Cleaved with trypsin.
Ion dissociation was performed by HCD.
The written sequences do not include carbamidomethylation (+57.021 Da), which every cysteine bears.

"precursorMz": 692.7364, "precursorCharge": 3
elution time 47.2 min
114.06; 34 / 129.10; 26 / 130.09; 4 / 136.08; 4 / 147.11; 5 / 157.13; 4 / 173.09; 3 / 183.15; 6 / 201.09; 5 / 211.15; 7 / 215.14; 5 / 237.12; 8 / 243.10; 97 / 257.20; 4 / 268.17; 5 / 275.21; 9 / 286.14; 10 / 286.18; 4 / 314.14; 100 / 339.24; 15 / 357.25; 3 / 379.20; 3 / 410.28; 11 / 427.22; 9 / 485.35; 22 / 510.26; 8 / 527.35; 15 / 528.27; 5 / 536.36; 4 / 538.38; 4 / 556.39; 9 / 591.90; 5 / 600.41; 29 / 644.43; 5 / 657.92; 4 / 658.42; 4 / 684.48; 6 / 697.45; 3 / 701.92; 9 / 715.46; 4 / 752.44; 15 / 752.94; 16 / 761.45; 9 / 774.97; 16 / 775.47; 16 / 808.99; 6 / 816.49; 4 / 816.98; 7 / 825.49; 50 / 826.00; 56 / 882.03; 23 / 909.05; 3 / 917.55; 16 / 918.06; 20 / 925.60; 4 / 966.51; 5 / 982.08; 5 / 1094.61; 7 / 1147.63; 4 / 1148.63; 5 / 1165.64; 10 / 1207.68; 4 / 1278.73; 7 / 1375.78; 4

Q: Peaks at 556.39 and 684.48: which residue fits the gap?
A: That is a gap of 128.09, so it matches lysine (K) (residue mass 128.09).

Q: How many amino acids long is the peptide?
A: Its length is 18 residues.

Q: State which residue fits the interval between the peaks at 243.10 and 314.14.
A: Measured gap 71.04 versus residue mass 71.04: a match to alanine (A).

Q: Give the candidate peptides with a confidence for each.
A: [Acetyl]-AEAITYADLRFVKAPLKK - 99%

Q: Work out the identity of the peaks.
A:
* 314.14 = b3
* 243.10 = b2
* 826.00 = y14^2 13C
* 825.49 = y14^2
* 114.06 = b1
* 600.41 = y10^2
* 129.10 = y1-18
* 882.03 = y15^2
* 485.35 = y4
* 918.06 = y16^2 13C
* 917.55 = y16^2
* 775.47 = y13^2 13C
* 774.97 = y13^2
* 339.24 = PLK internal
* 410.28 = KAPL internal
* 286.14 = a3
* 275.21 = y2
* 427.22 = b4
* 556.39 = y5
* 510.26 = b5-18
* 211.15 = PL internal
* 816.98 = y14-17^2
* 684.48 = y6
* 183.15 = PL-28 internal
* 147.11 = y1
* 201.09 = EA internal
* 268.17 = AIT-18 internal
* 528.27 = b5
* 215.14 = IT internal
* 982.08 = y17^2
* 591.90 = y10-17^2
* 257.20 = y2-18
* 658.42 = y11^2 13C
* 657.92 = y11^2
* 130.09 = y1-17
* 136.08 = imm(Y)
* 816.49 = y14-18^2
* 286.18 = AIT internal
* 173.09 = EA-28 internal
* 909.05 = y16-17^2

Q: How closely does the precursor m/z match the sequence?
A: Against the calculated m/z of 692.7332, the error is +4.6 ppm.

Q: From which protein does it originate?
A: B-cell differentiation antigen CD72 (CD72, P21854), residues 2 to 19.

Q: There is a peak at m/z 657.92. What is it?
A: The ion y11^2 gives the peak at m/z 657.92; it corresponds to the last 11 residues (DLRFVKAPLKK), charge 2+.